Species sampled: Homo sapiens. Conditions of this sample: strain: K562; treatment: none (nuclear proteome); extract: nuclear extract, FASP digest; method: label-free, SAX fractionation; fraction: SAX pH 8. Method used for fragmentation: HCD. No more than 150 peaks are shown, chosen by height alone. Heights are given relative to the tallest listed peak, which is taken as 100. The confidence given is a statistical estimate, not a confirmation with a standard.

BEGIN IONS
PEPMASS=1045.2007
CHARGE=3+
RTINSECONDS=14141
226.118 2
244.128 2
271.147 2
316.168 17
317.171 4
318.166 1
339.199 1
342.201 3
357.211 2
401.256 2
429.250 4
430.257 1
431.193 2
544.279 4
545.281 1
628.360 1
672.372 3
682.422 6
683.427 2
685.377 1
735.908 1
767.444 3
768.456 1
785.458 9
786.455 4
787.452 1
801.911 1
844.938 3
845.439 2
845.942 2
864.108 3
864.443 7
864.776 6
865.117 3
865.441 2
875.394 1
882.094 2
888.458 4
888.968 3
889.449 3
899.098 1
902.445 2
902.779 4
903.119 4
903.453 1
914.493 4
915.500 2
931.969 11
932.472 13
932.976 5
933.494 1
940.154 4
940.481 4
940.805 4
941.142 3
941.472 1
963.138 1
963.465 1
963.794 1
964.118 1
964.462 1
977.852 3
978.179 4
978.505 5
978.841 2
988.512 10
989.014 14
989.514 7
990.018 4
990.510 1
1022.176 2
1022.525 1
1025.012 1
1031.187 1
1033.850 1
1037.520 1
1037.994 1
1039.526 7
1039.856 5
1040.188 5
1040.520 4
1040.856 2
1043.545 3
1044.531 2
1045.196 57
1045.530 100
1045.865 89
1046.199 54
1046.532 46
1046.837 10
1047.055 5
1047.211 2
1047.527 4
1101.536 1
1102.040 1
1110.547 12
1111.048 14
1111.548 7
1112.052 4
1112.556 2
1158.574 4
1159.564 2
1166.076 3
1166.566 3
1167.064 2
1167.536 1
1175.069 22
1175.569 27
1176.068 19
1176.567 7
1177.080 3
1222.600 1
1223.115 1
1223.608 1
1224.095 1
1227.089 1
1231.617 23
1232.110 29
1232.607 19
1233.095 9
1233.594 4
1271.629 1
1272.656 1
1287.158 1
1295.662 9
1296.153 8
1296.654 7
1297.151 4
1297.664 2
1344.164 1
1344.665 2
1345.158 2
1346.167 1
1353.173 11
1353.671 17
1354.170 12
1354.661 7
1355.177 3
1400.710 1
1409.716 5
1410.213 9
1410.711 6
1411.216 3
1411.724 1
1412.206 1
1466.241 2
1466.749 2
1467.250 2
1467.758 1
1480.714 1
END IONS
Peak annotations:
y(6)	682.422
y(12)^2	628.360
y(13)^2	685.377
y(14)^2	735.908
y(16)^2	844.938
y(17)^2	888.458
y(18)^2	931.969
y(19)^2	988.512
y(21)^2	1110.547
y(22)^2	1175.069
y(23)^2	1231.617
y(24)^2	1295.662
y(25)^2	1353.173
y(26)^2	1409.716
y(27)^2	1466.241
b(3)	316.168
b(4)	429.250
b(5)	544.279
b(6)	672.372
b(7)	785.458
b(8)	914.493
b(9)	1043.545
b(10)	1158.574
y(20)-NH3^2	1037.520
y(21)-H2O^2	1101.536
y(22)-H2O^2	1166.076
y(23)-H2O^2	1222.600
y(24)-NH3^2	1287.158
y(25)-H2O^2	1344.164
y(26)-H2O^2	1400.710
b(7)-H2O	767.444
a(4)	401.256
parent-NH3^3	1039.526
parent^3	1045.196
internal DK	244.128
internal IID	342.201
internal IDK	357.211
b(3) M+1	317.171
b(4) M+1	430.257
b(5) M+1	545.281
y(6) M+1	683.427
b(7) M+1	786.455
b(7) M+2	787.452
y(16)^2 M+1	845.439
y(16)^2 M+2	845.942
b(8) M+1	915.500
y(18)^2 M+1	932.472
y(18)^2 M+2	932.976
y(19)^2 M+1	989.014
y(19)^2 M+2	989.514
y(19)^2 M+3	990.018
parent-NH3^3 M+1	1039.856
parent-NH3^3 M+2	1040.188
parent-NH3^3 M+3	1040.520
parent^3 M+1	1045.530
parent^3 M+2	1045.865
parent^3 M+3	1046.199
y(21)-H2O^2 M+1	1102.040
y(21)^2 M+1	1111.048
y(21)^2 M+2	1111.548
y(21)^2 M+3	1112.052
y(22)^2 M+1	1175.569
y(22)^2 M+2	1176.068
y(22)^2 M+3	1176.567
y(23)^2 M+1	1232.110
y(23)^2 M+2	1232.607
y(24)^2 M+1	1296.153
y(24)^2 M+2	1296.654
y(24)^2 M+3	1297.151
y(25)-H2O^2 M+1	1344.665
y(25)-H2O^2 M+2	1345.158
y(25)^2 M+1	1353.671
y(25)^2 M+2	1354.170
y(25)^2 M+3	1354.661
y(26)^2 M+1	1410.213
y(26)^2 M+2	1410.711
y(26)^2 M+3	1411.216
y(27)^2 M+1	1466.749
y(27)^2 M+2	1467.250
y(27)^2 M+3	1467.758
Candidate sequences:
- AMIIDKLEEDISSSMTNSTAASRPPVTLR, secure, 99%
Formula: C131H225N37O47S2
Monoisotopic mass: 3132.5795 Da
Precursor error: +0.2 ppm
Matched intensity: 79%
Protein: Poly(rC)-binding protein 2 (PCBP2, Q15366)
Location: 73-101
Observed mass: 3132.580 Da
Residues whose order the peaks leave open: A1-M2, S14-M15, S18-R23, P24-R29